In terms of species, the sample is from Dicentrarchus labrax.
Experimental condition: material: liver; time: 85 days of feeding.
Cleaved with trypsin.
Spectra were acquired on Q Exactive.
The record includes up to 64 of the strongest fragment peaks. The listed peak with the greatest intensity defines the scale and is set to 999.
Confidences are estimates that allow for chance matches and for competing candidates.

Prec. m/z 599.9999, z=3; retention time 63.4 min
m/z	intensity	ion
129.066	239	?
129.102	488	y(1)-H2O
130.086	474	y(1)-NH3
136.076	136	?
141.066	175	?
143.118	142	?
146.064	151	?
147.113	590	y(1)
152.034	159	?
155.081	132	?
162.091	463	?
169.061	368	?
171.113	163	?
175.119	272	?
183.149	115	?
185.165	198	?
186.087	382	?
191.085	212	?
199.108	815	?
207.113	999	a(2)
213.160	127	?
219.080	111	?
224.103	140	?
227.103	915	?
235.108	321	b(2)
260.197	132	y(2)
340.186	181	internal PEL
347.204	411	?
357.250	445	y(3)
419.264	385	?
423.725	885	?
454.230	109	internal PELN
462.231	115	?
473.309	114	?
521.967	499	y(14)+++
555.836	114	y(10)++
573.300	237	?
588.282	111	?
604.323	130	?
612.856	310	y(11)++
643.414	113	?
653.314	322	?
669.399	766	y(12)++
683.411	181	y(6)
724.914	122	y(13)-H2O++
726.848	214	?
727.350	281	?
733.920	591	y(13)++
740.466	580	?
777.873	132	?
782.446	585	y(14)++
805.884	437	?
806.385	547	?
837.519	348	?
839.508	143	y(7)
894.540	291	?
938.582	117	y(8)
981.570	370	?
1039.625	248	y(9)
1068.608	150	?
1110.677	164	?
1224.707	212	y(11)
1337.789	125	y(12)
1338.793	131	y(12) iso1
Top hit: FSPELNATVRPQTPLK
Confidence: 0.99
Precursor mass error: -0.3 ppm
Protein match: All-trans-retinol 13,14-reductase (retsat.2, A0A8C4HDT6)
Protein's organism: Dicentrarchus labrax
Precursor neutral mass: 1796.978 Da
Stretches of unproven order: F1-S2, P11-T13